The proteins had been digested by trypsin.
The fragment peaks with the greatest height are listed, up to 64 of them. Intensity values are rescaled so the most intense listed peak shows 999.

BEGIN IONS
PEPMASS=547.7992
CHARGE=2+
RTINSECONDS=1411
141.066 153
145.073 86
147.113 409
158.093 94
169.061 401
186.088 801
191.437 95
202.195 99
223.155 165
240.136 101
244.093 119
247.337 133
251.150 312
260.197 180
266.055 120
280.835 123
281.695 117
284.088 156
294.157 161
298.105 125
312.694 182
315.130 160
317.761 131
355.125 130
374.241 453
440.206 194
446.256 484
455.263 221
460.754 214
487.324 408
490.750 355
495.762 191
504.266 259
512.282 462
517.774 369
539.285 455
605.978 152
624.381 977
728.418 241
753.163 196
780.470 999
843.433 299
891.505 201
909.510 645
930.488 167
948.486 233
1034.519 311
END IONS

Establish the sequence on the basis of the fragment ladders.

The precursor has m/z 547.7992 and charge 2+, which gives a neutral mass of 1093.584 Da.

y series (read from the C-terminus; start 19.018, water plus a proton):
y1 147.113: +128.095 = K
y2 260.197: +113.084 = L/I
y3 374.241: +114.044 = N
y4 487.324: +113.083 = L/I
y5 624.381: +137.057 = H
y? 780.470: +156.089 = possibly R, or G + V (order not shown)
y? 909.510: +129.040 = E
Going from the last y ion to the whole peptide (MH+): 185.08 = possibly A + N, or G + Q (order not shown)

b series, N-terminal end first, starting from the mass of a proton (1.007):
b2 186.088: +185.081 = possibly A + N, or G + Q (order not shown)
b3 315.130: +129.042 = E
b? 948.486: +633.356 = residues left unassigned
How far from the last b ion to MH+ minus water? 128.09 = K

Combined: [185.081]E[156.089]HLNLK. These steps give only the mass of each gap. L is written for L/I.

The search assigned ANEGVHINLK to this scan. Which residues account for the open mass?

185.081 = AN (calculated 185.080)
156.089 = GV (calculated 156.090)
Whole peptide: calculated 1093.588 Da, measured 1093.584.

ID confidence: 0.99
Fragment assignments:
147.113 → y1
158.093 → a2
169.061 → b2-NH3
186.088 → b2
223.155 → HI-CO internal
244.093 → NE internal
251.150 → HI internal
260.197 → y2
294.157 → GVH internal
298.105 → b3-NH3
312.694 → y5^2
315.130 → b3
355.125 → b4-NH3
374.241 → y3
446.256 → y8-H2O^2
455.263 → y8^2
487.324 → y4
512.282 → y9^2
539.285 → parent-NH3^2
624.381 → y5
780.470 → y7
891.505 → y8-H2O
909.510 → y8
930.488 → b9-H2O
948.486 → b9